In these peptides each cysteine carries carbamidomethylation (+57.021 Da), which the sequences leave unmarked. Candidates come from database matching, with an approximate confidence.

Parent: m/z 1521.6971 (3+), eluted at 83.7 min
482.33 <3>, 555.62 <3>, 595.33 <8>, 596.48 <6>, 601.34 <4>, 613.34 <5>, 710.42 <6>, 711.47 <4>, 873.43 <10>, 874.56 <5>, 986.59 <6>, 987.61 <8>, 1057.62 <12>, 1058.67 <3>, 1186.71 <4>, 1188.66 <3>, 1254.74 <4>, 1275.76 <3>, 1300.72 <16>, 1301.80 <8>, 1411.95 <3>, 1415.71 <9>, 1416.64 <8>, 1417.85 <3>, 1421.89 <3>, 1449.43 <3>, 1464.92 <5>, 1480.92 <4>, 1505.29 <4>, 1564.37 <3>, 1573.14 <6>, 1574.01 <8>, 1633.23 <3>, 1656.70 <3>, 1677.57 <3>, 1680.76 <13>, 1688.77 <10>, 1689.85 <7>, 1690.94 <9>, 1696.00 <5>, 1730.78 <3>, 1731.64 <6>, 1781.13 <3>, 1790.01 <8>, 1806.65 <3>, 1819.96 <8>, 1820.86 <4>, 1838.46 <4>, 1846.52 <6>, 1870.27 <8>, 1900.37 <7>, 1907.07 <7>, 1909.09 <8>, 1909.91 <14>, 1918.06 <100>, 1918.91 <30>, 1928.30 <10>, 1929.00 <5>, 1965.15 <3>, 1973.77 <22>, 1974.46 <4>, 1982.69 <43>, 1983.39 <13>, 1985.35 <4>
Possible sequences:
1. VSDTVVEPYNTTLSVHQLVENSDESMCIDNEALYDICFR (high, 90%)
Mods: only the fixed ones; Elemental formula: C194H300N50O71S3; Calculated monoisotopic mass: 4562.0564 Da; Precursor mass error: +2.9 ppm; Matched intensity: 29%; Protein: Tubulin beta chain (TB927.1.2330, Q4GYY6); Species: Trypanosoma brucei; Precursor neutral mass: 4562.069 Da; Stretches of unproven order: V1-V6, E7-E24, C27-I28, C37-R39
Annotated peaks: 482.33: y3, 595.33: y4, 601.34: b6, 710.42: y5, 873.43: y6, 874.56: y6 M+1, 986.59: y7, 1057.62: y8, 1058.67: y8 M+1, 1186.71: y9, 1188.66: b11-NH3, 1300.72: y10, 1301.80: y10 M+1, 1415.71: y11, 1416.64: y11 M+1, 1688.77: y13, 1689.85: y13 M+1, 1819.96: y14, 1820.86: y14 M+1, 1907.07: y15, 1973.77: y33-NH3(2+)

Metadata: The sample is from Trypanosoma brucei brucei TREU927. The sample: strain: TREU927; material: affinity-purified mitoribosomal small subunit assembly intermediate. The proteins underwent trypsin digestion. The mass spectrometer used for acquisition was LTQ Orbitrap Elite. Fragment tolerance: 0.5 m/z.